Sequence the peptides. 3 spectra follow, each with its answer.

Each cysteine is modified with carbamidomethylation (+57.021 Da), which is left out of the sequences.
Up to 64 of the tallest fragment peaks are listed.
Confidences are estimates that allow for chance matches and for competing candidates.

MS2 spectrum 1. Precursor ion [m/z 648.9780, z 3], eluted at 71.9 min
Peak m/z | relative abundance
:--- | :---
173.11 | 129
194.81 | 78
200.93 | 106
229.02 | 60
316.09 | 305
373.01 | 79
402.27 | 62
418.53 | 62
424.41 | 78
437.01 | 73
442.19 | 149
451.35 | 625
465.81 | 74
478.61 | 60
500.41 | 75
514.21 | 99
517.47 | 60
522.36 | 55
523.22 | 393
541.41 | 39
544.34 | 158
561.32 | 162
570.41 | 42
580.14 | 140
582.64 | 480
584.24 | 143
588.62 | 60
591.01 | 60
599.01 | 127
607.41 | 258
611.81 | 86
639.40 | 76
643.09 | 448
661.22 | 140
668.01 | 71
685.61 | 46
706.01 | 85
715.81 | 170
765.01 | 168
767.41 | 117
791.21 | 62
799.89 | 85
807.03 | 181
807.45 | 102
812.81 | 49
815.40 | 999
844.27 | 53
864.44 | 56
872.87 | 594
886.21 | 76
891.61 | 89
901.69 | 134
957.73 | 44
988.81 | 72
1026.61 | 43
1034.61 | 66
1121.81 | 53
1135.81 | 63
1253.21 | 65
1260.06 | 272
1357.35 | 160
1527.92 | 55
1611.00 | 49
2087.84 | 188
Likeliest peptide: SIDPN[+0.9840]DKDASPESAVATVK
Match probability: 90%
Next best: n/a
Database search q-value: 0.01; Order taken from the database: S1-I2, P4-D8, A9-S10, P11-S13, A14-A16, T17-K19
Peak labels: {"y9^2+": 451.35, "y16^2+": 815.40, "y17^2+": 872.87, "y17^3+": 582.64, "b2": 200.93, "b3": 316.09, "b8": 886.21, "b10^2+": 523.22, "b13": 1357.35, "b16^2+": 799.89, "y2-NH3": 229.02, "y9-H2O^2+": 442.19, "b18-NH3^2+": 891.61, "a2": 173.11, "b10-NH3^2+ or b10-H2O^2+": 514.21, "b14-H2O^2+ or b14-NH3^2+": 706.01}

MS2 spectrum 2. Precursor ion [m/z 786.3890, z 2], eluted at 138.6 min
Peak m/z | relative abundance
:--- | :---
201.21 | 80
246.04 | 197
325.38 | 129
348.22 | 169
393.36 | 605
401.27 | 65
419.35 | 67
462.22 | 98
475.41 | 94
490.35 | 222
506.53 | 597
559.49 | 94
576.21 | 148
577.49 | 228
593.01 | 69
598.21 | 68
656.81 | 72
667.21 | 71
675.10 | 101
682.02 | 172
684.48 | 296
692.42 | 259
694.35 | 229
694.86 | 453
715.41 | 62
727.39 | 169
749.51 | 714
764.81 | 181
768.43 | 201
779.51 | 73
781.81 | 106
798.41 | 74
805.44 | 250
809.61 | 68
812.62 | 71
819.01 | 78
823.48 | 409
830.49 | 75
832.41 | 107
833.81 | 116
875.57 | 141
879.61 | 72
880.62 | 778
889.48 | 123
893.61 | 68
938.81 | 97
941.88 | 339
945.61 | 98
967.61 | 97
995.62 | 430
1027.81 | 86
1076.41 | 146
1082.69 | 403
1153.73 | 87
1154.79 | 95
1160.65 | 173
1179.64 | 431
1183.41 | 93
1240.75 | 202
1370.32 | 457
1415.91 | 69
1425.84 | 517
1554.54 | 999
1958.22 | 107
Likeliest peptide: AIFSASDMN[+0.9840]GALFVK
Match probability: 90%
Next best: n/a
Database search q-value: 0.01; Order taken from the database: A1-I2, N9-A11, F13-V14
Peak labels: {"y3": 393.36, "y4": 506.53, "y7": 749.51, "y8": 880.62, "y9": 995.62, "y10": 1082.69, "y11": 1153.73, "y12": 1240.75, "y13^2+": 694.35, "b4": 419.35, "b5": 490.35, "b7": 692.42, "b8": 823.48, "b12": 1179.64, "b14": 1425.84, "b4-H2O": 401.27, "b8-H2O": 805.44, "y5-H2O or b6-H2O": 559.49, "y5 or b6": 577.49}

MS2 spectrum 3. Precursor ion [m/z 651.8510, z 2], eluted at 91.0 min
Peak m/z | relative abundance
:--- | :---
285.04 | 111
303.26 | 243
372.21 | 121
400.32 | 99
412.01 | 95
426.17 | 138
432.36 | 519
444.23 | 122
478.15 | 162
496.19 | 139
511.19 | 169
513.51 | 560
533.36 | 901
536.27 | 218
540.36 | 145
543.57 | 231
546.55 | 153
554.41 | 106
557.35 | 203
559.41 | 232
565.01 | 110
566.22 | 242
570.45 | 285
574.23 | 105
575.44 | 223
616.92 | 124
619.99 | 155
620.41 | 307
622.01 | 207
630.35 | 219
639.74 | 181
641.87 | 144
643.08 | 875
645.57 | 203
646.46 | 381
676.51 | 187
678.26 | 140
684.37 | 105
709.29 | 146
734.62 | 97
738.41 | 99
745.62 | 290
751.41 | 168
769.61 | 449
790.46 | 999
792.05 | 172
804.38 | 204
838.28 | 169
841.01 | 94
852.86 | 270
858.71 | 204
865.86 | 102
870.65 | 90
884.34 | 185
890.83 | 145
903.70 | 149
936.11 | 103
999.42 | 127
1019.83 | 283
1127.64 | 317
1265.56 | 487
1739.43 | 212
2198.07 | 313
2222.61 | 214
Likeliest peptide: SENILVITEQR picked at isotope +1
Match probability: 99%
Next best: n/a
Order taken from the database: S1-E2, N3-I4, E9-Q10
Peak labels: {"y3": 432.36, "y4": 533.36, "y5": 646.46, "y6": 745.62, "y7": 858.71, "y9^2+": 543.57, "b4": 444.23, "b5": 557.35, "b7": 769.61, "b8": 870.65, "b10": 1127.64, "b4-H2O": 426.17, "b5-NH3": 540.36, "y2 or a3": 303.26}

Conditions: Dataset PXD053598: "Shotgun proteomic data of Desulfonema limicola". Species of origin: Desulfonema limicola str. Jadebusen. Conditions of this sample: strain: Jadebusen; material: cells; extract: whole-cell urea/thiourea lysate, tryptic in-solution digest (shotgun). The digestion used trypsin. Instrument of acquisition: Bruker Daltonics amaZon series. MS2 resolution: low (0.5 m/z tolerance).